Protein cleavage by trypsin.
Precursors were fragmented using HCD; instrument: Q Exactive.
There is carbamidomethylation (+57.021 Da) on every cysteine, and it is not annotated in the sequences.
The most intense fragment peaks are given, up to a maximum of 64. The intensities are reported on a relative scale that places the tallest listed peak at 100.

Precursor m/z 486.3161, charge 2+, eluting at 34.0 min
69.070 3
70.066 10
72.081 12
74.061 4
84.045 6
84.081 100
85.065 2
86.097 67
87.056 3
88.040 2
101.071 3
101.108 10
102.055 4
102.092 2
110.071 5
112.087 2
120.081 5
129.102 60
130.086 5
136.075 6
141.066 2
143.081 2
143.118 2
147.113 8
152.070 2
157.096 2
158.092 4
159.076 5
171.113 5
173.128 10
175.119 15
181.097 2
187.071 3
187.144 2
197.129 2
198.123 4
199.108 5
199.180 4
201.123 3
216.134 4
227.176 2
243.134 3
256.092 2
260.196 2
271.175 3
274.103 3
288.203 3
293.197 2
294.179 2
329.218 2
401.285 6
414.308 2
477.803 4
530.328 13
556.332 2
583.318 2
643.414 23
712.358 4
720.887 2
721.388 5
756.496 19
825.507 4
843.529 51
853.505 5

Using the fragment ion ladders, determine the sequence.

The precursor appears at m/z 486.3161 with charge 2+; its neutral mass is 970.618 Da.

Take water plus a proton (19.018) as the start and read the y series from the C-terminus:
y1 175.119: +156.101 = R
y2 288.203: +113.084 = L/I
y3 401.285: +113.082 = L/I
y4 530.328: +129.043 = E
y5 643.414: +113.086 = L/I
y6 756.496: +113.082 = L/I
y7 843.529: +87.033 = S
Step from the last y ion to MH+: 128.10 = K

b ladder, starting at 1.007 for a proton, read from the N-terminus:
b2 216.134: +215.127 = a gap, perhaps K + S
b3 329.218: +113.084 = L/I

The matching sequence is KSIIELLR, which has a calculated mass of 970.618 Da. Telling L from I takes more than these masses.

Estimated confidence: 0.99
Identified fragments:
Imm-K-NH3	84.08
Imm-L/I	86.10
y7	843.53
y5	643.41
y6	756.50
y1	175.12
y4	530.33
internal SI-CO	173.13
a1	101.11
y3	401.29
Imm-E-H2O	84.05
b2-NH3	199.11
b2	216.13
precursor-NH3 2+	477.80
b2-H2O	198.12
Imm-E	102.06
y1-NH3	158.09
internal II-CO	199.18
internal SI	201.12
y2	288.20
y2-NH3	271.18
internal IE	243.13
internal II	227.18
b3	329.22
Imm-R-NH3	112.09